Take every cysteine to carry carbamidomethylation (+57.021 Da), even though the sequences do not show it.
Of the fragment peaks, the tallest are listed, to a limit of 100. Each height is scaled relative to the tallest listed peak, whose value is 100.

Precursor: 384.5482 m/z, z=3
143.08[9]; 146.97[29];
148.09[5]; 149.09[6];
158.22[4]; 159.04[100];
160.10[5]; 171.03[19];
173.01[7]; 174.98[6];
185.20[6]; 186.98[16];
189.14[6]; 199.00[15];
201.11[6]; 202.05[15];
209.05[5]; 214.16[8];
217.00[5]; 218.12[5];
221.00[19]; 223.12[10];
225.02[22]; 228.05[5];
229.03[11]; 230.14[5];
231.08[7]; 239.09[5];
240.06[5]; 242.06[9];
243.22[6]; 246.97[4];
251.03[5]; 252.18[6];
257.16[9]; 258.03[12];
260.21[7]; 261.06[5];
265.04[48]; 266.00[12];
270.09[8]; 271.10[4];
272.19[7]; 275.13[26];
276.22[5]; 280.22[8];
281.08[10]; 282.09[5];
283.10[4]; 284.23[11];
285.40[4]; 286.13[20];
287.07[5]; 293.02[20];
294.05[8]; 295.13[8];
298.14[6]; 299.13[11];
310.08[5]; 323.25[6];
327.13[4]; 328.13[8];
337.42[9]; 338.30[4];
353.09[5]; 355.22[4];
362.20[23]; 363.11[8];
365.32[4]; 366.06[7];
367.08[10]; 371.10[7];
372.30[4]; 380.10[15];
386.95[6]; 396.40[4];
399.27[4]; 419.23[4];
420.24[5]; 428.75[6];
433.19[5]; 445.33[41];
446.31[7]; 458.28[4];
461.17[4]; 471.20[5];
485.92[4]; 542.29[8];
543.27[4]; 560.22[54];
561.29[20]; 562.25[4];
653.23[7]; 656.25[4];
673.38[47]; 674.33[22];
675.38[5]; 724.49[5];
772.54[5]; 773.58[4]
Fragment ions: 146.97 y1; 275.13 y2; 445.33 y4; 223.12 y4^2; 560.22 y5; 673.38 y6; 337.42 y6^2; 293.02 b2; 380.10 b3; 257.16 y2-H2O; 461.17 b4-H2O; 265.04 a2; 446.31 y4 iso1; 561.29 y5 iso1; 674.33 y6 iso1
Top hit: YESVIDGLKK, 99%
Calculated mass: 1150.6234 Da; Mass error: -0.5 ppm; From protein: PPIC-type PPIASE domain protein (HMPREF0389_00275, D6GRR9); Residues: 309-318; Organism: Filifactor alocis; Precursor neutral mass: 1150.623 Da; Stretches of unproven order: Y1-E2, G7-L8

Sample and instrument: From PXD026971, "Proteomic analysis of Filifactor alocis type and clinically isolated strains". The sample was sourced from Filifactor alocis. Conditions of this sample: material: cells; medium: fastidious anaerobe agar; time: 3 days; extract: tryptic digest (PreOmics iST). Digestion enzyme: trypsin. Peptides were fragmented with HCD and the spectra were recorded on Orbitrap Fusion. Fragment masses are of low resolution, good to about 0.5 m/z.